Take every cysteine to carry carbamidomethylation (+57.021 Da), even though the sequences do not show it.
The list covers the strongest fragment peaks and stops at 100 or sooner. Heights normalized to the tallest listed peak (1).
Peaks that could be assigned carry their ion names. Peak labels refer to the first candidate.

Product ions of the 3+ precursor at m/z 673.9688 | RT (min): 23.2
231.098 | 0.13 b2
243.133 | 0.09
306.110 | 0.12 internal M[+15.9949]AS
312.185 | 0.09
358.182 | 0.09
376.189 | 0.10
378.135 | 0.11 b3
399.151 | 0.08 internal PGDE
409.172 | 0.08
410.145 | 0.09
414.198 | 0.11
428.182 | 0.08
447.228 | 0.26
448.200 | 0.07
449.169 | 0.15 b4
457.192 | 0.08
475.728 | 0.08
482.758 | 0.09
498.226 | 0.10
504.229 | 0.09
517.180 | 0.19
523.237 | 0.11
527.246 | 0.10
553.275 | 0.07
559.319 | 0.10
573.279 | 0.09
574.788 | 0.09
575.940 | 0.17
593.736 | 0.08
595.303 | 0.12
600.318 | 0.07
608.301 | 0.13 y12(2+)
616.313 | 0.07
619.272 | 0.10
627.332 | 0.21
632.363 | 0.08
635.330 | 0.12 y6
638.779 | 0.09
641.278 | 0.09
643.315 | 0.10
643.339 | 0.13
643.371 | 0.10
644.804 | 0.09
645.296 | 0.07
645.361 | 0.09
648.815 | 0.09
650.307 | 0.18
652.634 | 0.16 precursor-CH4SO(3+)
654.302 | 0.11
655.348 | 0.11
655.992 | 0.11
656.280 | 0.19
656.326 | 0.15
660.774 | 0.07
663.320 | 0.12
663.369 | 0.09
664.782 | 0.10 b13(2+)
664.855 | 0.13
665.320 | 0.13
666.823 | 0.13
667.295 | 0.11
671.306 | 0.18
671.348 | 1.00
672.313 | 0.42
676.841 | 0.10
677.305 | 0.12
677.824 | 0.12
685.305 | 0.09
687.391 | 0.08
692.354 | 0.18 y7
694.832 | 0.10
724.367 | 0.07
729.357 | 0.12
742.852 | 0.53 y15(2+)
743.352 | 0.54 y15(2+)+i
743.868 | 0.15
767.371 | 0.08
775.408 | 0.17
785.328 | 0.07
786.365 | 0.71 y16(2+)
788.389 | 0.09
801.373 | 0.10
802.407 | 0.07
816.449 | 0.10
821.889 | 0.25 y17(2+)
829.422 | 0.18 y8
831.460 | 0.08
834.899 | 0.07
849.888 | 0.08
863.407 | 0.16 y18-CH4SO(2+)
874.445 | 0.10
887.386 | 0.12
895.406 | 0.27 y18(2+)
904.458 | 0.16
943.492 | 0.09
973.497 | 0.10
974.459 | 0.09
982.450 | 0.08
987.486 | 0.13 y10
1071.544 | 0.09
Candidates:
1) TEM[+15.9949]ASPGDEVASHGSNLSSK	90%
Mods: oxidation on M3 | Molecular formula: C80H130N24O35S | Monoisotopic mass: 2018.8851 Da | Error: -0.3 ppm | Bond coverage: 9 of 19 | Neutral mass: 2018.885 Da | Stretches of unproven order: T1-E2, P6-D8, E9-V10, A11-S12, S15-K20

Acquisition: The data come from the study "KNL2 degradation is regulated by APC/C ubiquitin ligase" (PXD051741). The biological material was derived from Arabidopsis thaliana. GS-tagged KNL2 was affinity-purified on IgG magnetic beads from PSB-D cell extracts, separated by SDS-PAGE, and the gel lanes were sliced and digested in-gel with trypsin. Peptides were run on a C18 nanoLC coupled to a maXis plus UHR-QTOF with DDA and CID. Experimental condition: extract: IgG bead affinity purification, in-gel tryptic digest. The proteins underwent trypsin digestion. The mass spectrometer was maXis.